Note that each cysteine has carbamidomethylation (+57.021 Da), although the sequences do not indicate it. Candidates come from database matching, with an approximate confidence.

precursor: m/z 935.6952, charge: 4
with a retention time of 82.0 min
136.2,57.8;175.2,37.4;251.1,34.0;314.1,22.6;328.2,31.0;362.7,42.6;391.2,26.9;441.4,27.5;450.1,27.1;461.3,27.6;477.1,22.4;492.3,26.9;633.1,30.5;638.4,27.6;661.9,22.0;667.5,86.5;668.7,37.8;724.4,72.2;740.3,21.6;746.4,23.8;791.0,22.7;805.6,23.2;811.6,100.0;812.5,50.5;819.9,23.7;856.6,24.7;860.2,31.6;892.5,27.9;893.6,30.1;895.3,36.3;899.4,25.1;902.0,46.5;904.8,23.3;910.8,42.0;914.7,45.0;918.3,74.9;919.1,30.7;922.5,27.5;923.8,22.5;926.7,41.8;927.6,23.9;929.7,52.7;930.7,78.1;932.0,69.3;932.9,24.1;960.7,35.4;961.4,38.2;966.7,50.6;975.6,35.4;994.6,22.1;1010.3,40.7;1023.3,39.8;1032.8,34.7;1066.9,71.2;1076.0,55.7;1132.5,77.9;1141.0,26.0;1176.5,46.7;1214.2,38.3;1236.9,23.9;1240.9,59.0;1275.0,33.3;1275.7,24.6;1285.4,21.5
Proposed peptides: none found
Neutral mass: 3738.752 Da

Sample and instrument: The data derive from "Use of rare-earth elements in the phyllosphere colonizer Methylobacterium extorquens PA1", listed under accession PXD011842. Species sampled: Methylorubrum extorquens PA1. Recorded for this sample: strain: PA1; material: bacterial cells; setting: in planta (Arabidopsis thaliana phyllosphere). The protease used was trypsin. MS/MS on Orbitrap Fusion, fragmentation by HCD. MS2 resolution: low (0.5 m/z tolerance).